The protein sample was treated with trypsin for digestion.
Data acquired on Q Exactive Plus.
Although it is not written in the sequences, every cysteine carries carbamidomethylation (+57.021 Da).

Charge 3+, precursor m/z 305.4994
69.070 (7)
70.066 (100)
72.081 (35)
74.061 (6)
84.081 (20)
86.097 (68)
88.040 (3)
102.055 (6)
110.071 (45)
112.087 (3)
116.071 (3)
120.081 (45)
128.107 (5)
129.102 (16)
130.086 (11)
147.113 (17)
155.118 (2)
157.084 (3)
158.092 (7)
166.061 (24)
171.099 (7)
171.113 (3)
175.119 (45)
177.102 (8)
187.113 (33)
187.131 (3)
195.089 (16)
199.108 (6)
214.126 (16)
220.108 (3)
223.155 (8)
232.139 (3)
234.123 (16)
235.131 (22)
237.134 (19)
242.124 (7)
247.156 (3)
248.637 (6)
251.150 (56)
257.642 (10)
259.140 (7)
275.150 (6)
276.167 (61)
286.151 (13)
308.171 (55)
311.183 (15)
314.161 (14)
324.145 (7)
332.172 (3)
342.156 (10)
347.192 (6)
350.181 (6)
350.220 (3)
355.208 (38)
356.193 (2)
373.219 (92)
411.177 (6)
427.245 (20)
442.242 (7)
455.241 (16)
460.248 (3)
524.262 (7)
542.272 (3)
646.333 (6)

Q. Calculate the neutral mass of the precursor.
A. 913.476 Da [(m/z − 1.00728) × 3].

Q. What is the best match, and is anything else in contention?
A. IHGFSPTR
Estimated probability: 0.99

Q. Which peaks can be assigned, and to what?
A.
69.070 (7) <n/a>
70.066 (100) <immonium P>
72.081 (35) <n/a>
74.061 (6) <immonium T>
84.081 (20) <n/a>
86.097 (68) <immonium L/I>
88.040 (3) <n/a>
102.055 (6) <n/a>
110.071 (45) <immonium H>
112.087 (3) <immonium R-NH3>
116.071 (3) <n/a>
120.081 (45) <immonium F>
128.107 (5) <n/a>
129.102 (16) <n/a>
130.086 (11) <n/a>
147.113 (17) <n/a>
155.118 (2) <n/a>
157.084 (3) <n/a>
158.092 (7) <y1-NH3>
166.061 (24) <n/a>
171.099 (7) <n/a>
171.113 (3) <int. PT-CO>
175.119 (45) <y1>
177.102 (8) <n/a>
187.113 (33) <y3++>
187.131 (3) <n/a>
195.089 (16) <int. HG>
199.108 (6) <int. PT>
214.126 (16) <n/a>
220.108 (3) <n/a>
223.155 (8) <a2>
232.139 (3) <n/a>
234.123 (16) <n/a>
235.131 (22) <n/a>
237.134 (19) <n/a>
242.124 (7) <n/a>
247.156 (3) <n/a>
248.637 (6) <n/a>
251.150 (56) <b2>
257.642 (10) <n/a>
259.140 (7) <y2-NH3>
275.150 (6) <n/a>
276.167 (61) <y2>
286.151 (13) <n/a>
308.171 (55) <b3>
311.183 (15) <n/a>
314.161 (14) <n/a>
324.145 (7) <n/a>
332.172 (3) <n/a>
342.156 (10) <int. HGF>
347.192 (6) <n/a>
350.181 (6) <n/a>
350.220 (3) <n/a>
355.208 (38) <y3-H2O>
356.193 (2) <y3-NH3>
373.219 (92) <y3>
411.177 (6) <n/a>
427.245 (20) <a4>
442.242 (7) <y4-H2O>
455.241 (16) <b4>
460.248 (3) <y4>
524.262 (7) <b5-H2O>
542.272 (3) <b5>
646.333 (6) <y6-H2O>